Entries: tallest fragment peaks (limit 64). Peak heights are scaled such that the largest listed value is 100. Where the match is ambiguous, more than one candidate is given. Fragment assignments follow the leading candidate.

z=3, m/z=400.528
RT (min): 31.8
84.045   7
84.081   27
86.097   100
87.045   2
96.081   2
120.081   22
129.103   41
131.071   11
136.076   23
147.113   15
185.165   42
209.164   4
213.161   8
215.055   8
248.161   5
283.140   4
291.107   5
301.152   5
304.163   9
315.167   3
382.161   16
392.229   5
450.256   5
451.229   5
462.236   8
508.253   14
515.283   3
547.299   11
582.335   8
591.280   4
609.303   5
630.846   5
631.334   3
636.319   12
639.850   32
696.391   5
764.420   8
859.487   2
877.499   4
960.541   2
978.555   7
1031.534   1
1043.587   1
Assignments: 304.163 [y2], 451.229 [y3], 508.253 [y4], 609.303 [y5], 315.167 [b3], 462.236 [b4], 591.280 [b5], 84.045 [immonium E-H2O], 84.081 [immonium K-NH3], 120.081 [immonium F]
Sequences that fit:
1) KGEFETGFER (strong)
Modified residues: none; Molecular formula: C53H78N14O18; Cleavages seen: 6 of 9; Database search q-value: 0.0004; Protein match: Translation elongation factor EF-1, subunit alpha, putative (PF3D7_1123400, Q8IIC9); Protein positions: 232-241; Species: Plasmodium falciparum

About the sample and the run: Species sampled: Plasmodium falciparum 3D7. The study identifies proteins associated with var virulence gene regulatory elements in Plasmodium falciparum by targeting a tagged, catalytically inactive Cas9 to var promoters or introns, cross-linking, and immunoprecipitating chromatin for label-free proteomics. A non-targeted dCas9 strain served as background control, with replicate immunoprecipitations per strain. Sample conditions: strain: 3D7. Proteolysis: trypsin. Acquisition: HCD on Q Exactive HF-X.